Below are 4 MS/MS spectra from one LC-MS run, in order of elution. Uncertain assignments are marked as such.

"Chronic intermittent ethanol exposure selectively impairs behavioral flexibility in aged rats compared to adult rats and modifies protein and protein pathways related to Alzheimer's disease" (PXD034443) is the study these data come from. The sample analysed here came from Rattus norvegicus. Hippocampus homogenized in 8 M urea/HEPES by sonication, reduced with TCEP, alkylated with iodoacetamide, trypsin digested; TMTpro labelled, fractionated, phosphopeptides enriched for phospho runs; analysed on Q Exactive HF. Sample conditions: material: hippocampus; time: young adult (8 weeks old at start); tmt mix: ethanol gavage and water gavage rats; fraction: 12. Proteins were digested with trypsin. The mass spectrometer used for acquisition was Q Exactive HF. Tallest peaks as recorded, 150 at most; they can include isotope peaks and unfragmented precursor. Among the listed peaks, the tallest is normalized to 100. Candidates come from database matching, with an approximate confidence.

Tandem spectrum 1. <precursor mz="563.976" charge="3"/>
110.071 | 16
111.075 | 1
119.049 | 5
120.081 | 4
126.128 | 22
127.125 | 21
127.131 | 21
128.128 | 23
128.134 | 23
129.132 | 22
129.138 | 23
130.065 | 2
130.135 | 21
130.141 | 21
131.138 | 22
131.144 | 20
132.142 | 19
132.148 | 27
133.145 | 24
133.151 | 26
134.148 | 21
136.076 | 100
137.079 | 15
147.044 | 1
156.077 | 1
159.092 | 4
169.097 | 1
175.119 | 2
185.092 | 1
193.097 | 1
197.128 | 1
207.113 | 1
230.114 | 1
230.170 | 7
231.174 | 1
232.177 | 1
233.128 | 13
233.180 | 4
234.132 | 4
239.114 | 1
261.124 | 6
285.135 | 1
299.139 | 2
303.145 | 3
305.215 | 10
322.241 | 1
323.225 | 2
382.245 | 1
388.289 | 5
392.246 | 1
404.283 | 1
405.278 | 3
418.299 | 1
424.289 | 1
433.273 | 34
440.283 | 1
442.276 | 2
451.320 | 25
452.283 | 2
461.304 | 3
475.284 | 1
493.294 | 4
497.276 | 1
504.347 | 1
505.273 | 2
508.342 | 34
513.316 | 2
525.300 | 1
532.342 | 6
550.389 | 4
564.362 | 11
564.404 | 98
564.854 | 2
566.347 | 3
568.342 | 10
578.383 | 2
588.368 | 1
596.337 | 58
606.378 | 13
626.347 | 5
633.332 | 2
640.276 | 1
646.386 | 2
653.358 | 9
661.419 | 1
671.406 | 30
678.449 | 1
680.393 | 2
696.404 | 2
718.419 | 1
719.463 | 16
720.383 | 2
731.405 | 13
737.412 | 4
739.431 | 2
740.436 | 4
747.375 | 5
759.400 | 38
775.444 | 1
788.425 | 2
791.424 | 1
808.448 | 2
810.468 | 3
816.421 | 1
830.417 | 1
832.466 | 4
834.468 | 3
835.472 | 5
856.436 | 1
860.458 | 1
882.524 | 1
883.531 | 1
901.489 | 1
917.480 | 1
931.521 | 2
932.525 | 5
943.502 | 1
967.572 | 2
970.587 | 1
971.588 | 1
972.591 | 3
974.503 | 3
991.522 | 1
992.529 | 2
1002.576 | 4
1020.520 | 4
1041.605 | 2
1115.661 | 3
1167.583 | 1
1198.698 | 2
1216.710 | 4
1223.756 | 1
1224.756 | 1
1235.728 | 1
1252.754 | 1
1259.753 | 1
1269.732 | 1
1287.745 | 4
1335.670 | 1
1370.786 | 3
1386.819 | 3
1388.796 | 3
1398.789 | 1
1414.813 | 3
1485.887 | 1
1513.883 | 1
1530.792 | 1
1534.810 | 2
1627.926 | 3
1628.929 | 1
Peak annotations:
y(1) +K(+304.21) 451.320
y(2) +G 508.342
y(3) +Y 671.406
y(4) +Y 834.468
y(5) +P 931.521
b(1) +(+304.21)-Q 433.273
b(2) +Y 596.337
b(3) +Y 759.400
a(1) 405.278
a(2) 568.342
a(3) 731.405
YP-CO internal 233.128
YP internal 261.124
imm(Y) 136.076
cleaved tag 305.215
tag reporter 126.128
tag reporter 127.125
tag reporter 127.131
tag reporter 128.128
tag reporter 128.134
tag reporter 129.132
tag reporter 129.138
tag reporter 130.135
tag reporter 130.141
tag reporter 131.138
tag reporter 131.144
tag reporter 132.142
tag reporter 132.148
tag reporter 133.145
tag reporter 133.151
tag reporter 134.148
imm(Y) isotope 137.079
YP-CO internal isotope 234.132
Proposed peptide: (+304.21)-QYYPYYGK(+304.21) [99%]
Modifications: a TMTpro tag on the N-terminus and a TMTpro tag on K8
Molecular formula: C70[13C]14H118N12[15N]4O20
Monoisotopic mass: 1688.9059 Da
Explained intensity: 66%
Protein: Sodium/potassium-transporting ATPase subunit beta-1 (Atp1b1, P07340)
Peptide ends: one end was not made by the enzyme
Order not shown by the fragments: none

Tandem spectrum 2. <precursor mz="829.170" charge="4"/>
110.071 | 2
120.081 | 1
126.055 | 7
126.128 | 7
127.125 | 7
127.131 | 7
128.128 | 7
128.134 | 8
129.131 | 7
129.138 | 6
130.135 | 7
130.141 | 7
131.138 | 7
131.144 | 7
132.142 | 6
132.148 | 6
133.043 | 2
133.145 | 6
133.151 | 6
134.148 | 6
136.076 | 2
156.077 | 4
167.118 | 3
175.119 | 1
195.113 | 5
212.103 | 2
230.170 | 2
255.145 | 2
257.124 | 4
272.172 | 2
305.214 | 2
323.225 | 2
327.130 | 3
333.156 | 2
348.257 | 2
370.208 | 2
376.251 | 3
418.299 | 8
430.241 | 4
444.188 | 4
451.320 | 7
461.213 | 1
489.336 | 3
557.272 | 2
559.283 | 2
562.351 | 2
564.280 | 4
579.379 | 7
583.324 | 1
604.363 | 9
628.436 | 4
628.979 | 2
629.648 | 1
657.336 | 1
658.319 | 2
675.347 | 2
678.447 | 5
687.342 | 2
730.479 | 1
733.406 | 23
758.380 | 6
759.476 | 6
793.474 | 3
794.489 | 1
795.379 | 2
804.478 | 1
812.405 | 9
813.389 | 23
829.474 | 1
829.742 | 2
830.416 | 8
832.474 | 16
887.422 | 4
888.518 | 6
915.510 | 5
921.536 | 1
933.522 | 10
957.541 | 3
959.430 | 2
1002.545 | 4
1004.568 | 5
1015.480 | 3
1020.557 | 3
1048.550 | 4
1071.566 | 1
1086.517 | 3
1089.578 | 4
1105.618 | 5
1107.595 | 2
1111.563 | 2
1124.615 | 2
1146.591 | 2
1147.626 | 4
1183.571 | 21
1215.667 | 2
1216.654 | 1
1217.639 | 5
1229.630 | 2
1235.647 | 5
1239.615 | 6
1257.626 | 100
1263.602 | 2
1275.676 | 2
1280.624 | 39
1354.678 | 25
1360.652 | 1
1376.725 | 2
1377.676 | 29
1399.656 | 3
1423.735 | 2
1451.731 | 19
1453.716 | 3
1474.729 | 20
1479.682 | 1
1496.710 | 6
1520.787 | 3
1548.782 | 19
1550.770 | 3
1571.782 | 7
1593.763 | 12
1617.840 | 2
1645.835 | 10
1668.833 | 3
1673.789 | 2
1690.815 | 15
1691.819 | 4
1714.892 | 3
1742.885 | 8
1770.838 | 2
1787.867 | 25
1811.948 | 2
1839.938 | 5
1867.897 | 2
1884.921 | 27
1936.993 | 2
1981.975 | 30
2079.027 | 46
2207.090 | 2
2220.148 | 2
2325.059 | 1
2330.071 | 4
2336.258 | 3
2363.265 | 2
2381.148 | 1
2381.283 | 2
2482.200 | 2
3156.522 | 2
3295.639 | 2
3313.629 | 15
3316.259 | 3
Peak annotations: -
Proposed peptide: none found

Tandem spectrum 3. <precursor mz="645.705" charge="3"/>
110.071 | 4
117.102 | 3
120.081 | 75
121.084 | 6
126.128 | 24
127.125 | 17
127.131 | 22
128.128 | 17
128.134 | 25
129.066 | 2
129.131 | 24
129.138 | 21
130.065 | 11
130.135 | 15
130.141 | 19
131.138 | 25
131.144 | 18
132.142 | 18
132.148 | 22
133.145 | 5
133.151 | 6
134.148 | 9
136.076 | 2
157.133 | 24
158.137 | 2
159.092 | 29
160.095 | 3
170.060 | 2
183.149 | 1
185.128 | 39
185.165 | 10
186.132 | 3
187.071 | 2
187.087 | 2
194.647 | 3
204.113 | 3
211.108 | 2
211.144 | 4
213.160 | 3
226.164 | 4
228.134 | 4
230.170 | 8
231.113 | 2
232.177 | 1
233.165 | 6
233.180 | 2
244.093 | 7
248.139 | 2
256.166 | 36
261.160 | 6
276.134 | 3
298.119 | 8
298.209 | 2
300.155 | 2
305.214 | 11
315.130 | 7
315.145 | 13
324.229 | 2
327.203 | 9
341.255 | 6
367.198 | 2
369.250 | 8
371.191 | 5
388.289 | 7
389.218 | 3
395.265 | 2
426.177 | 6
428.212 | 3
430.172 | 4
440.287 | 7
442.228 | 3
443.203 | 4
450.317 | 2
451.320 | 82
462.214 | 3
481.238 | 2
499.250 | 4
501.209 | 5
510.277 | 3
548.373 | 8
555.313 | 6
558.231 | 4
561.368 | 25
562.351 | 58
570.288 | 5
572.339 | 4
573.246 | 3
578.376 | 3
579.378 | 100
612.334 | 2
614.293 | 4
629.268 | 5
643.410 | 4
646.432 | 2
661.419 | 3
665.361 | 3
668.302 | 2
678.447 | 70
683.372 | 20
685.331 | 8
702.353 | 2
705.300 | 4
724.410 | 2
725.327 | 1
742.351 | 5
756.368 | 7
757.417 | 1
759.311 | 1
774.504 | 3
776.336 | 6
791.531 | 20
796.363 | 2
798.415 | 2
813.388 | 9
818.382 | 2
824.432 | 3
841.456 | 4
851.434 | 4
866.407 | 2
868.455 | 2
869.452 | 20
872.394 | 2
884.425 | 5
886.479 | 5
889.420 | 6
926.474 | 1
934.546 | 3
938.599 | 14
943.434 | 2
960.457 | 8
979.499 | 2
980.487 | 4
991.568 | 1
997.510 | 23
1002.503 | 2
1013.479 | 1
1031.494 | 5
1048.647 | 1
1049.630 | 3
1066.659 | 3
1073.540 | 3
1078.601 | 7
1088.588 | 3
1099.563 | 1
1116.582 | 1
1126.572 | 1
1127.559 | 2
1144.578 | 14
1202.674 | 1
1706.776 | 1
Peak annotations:
y(1) +K(+304.21) 451.320
y(1)(2+) 226.164
y(2) +Q 579.378
y(3) +V 678.447
y(4) +L 791.531
y(5) +F 938.599
y(6) +Q 1066.659
b(2) +LA 185.128
b(3) +A 256.166
b(4) +L 369.250
b(5) +A 440.287
b(6) +D 555.313
b(7) +Q 683.372
b(8) +W 869.452
b(9) +Q 997.510
b(10) +F 1144.578
y(2)-H2O 561.368
y(2)-NH3 562.351
y(3)-NH3 661.419
y(4)-NH3 774.504
y(6)-NH3 1049.630
b(7)-H2O 665.361
b(8)-H2O 851.434
b(9)-H2O 979.499
b(9)-NH3 980.487
b(10)-H2O 1126.572
b(10)-NH3 1127.559
a(2) 157.133
a(4) 341.255
a(8) 841.456
a(10) 1116.582
LV-CO internal 185.165
AD internal 187.071
LV internal 213.160
VQ internal 228.134
FL-CO internal 233.165
DQ internal 244.093
QF-CO internal 248.139
FL internal 261.160
QF internal 276.134
LAD internal 300.155
ADQ internal 315.130
QW internal 315.145
AALA internal 327.203
ALAD internal 371.191
QFL internal 389.218
LADQ internal 428.212
DQW internal 430.172
QWQ internal 443.203
WQF internal 462.214
ADQW internal 501.209
DQWQ internal 558.231
imm(F) 120.081
imm(W) 159.092
cleaved tag 305.214
tag reporter 126.128
tag reporter 127.125
tag reporter 127.131
tag reporter 128.128
tag reporter 128.134
tag reporter 129.131
tag reporter 129.138
tag reporter 130.135
tag reporter 130.141
tag reporter 131.138
tag reporter 131.144
tag reporter 132.142
tag reporter 132.148
tag reporter 133.145
tag reporter 133.151
tag reporter 134.148
imm(F) isotope 121.084
a(2) isotope 158.137
imm(W) isotope 160.095
b(2) isotope 186.132
Proposed peptide: LAALADQWQFLVQK(+304.21) [99%]
Modifications: a TMTpro tag on K14
Molecular formula: C85[13C]7H144N20[15N]2O23
Monoisotopic mass: 1934.0950 Da
Explained intensity: 81%
Order not shown by the fragments: L1-A2

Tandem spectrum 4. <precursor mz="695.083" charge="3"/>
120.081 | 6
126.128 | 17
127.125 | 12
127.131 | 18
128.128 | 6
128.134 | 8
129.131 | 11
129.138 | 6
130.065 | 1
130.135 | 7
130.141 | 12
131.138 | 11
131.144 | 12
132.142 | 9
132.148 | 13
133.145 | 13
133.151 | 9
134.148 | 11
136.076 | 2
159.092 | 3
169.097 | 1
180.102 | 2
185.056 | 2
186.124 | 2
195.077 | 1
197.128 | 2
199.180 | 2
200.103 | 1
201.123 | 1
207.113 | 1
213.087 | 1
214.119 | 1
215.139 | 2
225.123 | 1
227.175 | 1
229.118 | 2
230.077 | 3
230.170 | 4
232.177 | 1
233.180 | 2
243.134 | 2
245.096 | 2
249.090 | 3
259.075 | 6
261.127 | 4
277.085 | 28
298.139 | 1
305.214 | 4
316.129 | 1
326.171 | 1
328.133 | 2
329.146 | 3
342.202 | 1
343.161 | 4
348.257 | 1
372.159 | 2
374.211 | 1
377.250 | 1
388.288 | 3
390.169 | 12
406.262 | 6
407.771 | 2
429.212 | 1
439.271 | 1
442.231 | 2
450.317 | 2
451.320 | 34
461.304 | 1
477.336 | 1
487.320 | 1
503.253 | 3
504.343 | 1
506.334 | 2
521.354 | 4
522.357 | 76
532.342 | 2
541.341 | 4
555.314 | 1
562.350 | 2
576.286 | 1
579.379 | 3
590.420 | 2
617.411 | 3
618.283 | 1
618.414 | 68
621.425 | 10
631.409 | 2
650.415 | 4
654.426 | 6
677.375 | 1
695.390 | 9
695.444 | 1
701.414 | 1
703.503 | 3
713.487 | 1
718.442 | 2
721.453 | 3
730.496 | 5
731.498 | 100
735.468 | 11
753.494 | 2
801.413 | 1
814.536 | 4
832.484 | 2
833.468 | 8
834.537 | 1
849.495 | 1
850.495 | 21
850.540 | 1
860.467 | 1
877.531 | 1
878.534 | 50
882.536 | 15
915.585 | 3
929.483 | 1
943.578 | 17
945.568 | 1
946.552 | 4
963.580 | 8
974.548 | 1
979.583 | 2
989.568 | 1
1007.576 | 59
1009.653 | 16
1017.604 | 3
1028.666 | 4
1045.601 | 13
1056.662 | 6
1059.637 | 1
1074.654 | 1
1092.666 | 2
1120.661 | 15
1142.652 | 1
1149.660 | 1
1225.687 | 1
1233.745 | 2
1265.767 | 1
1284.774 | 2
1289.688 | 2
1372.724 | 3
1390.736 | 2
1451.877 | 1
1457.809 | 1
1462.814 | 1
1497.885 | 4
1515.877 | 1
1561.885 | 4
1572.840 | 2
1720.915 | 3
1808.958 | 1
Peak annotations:
y(1) +K(+304.21) 451.320
y(2) +A 522.357
y(3) +V 621.425
y(4) +N 735.468
y(5) +N(+0.98) 850.495
y(6) +I 963.580
b(1) +(+304.21)-T 406.262
b(3) +VL 618.414
b(4) +I 731.498
b(5) +M(+15.99) 878.534
b(6) +E 1007.576
b(7) +L 1120.661
b(8) +I 1233.745
b(10) +N(+0.98)N 1462.814
b(11) +V 1561.885
y(2)-H2O 504.343
y(4)-NH3 718.442
y(5)-NH3 833.468
y(6)-NH3 946.552
y(7)-NH3 1059.637
b(2)-H2O 487.320
b(4)-H2O 713.487
b(5)-CH4SO 814.536
b(6)-CH4SO 943.578
b(6)-H2O 989.568
b(7)-CH4SO 1056.662
b(9)-CH4SO 1284.774
b(11)-CH4SO 1497.885
a(2) 477.336
a(3) 590.420
a(4) 703.503
a(5) 850.540
a(6) 979.583
a(7) 1092.666
NV-CO internal 186.124
LI-CO internal 199.180
IN(+0.98)-CO internal 201.123
NV internal 214.119
EL-CO internal 215.139
EL-H2O internal 225.123
LI internal 227.175
IN(+0.98) internal 229.118
N(+0.98)N internal 230.077
EL internal 243.134
M(+15.99)E-CO internal 249.090
M(+15.99)E-H2O internal 259.075
IM(+15.99) internal 261.127
M(+15.99)E internal 277.085
N(+0.98)NV internal 329.146
LIN(+0.98) internal 342.202
IN(+0.98)N internal 343.161
IM(+15.99)E-H2O internal 372.159
LIM(+15.99) internal 374.211
IM(+15.99)E internal 390.169
IN(+0.98)NV internal 442.231
LIM(+15.99)E internal 503.253
cleaved tag 305.214
tag reporter 126.128
tag reporter 127.125
tag reporter 127.131
tag reporter 128.128
tag reporter 128.134
tag reporter 129.131
tag reporter 129.138
tag reporter 130.135
tag reporter 130.141
tag reporter 131.138
tag reporter 131.144
tag reporter 132.142
tag reporter 132.148
tag reporter 133.145
tag reporter 133.151
tag reporter 134.148
Proposed peptide: (+304.21)-TVLIM(+15.99)ELIN(+0.98)NVAK(+304.21) [98%]
Modifications: a TMTpro tag on the N-terminus, oxidation on M5, deamidation on N9 and a TMTpro tag on K13
Molecular formula: C81[13C]14H165N17[15N]4O27S
Monoisotopic mass: 2082.2256 Da
Explained intensity: 81%
Order not shown by the fragments: V2-L3